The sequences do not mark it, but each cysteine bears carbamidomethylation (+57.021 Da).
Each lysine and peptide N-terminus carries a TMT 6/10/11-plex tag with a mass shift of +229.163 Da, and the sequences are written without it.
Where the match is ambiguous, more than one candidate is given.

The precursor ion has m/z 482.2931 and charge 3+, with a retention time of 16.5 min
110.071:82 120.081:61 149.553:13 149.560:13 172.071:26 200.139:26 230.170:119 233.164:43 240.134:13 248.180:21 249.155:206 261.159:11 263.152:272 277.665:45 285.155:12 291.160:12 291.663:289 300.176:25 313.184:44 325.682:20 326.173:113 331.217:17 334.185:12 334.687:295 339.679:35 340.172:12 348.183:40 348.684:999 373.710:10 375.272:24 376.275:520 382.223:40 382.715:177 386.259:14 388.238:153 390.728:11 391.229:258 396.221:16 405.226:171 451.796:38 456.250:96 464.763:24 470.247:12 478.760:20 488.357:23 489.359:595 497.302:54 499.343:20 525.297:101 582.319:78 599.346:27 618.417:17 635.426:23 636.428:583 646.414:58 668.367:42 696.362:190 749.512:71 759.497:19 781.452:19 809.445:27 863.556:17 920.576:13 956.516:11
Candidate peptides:
  TGHGNIFIK: confident
Mods: only the fixed ones; Intensity explained: 73%; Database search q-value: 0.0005; Protein match: Polyadenylate-binding protein (CTHT_0042990, G0SAP2); Position in protein: 153-161; Observed mass: 1443.857 Da; Order taken from the database: none
Marked peaks:
b5^2 348.684
y2 489.359
y3 636.428
y1 376.275
b4^2 291.663
b3^2 263.152
b5 696.362
b6^2 405.226
b2 388.238
tag ion 230.170
b3 525.297
immonium H 110.071
b4 582.319
y4 749.512
immonium F 120.081
a3 497.302
internal IF-CO 233.164
a5 668.367
b5-H2O^2 339.679
b6 809.445
internal GN 172.071
b7^2 478.760
a6 781.452
y3-H2O 618.417
b1 331.217
y5 863.556
b6-H2O^2 396.221
y6 920.576
internal GNI 285.155
b7-NH3^2 470.247
b5-NH3^2 340.172
b7 956.516
internal IF 261.159

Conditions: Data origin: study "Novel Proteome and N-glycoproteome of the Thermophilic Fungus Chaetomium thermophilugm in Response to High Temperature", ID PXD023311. The sample comes from Thermochaetoides thermophila. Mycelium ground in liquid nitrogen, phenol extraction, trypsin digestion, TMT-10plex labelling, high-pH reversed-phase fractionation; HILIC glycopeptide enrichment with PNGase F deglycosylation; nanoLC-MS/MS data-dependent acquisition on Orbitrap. Recorded for this sample: strain: CGMCC 3.17990; material: mycelium; medium: CCM medium; time: 3 days growth; temperature: 30, 50 and 55 °C mixed in one TMT set; fraction: 5. The digest was prepared with trypsin. Note that the data were acquired on Q Exactive Plus with HCD fragmentation.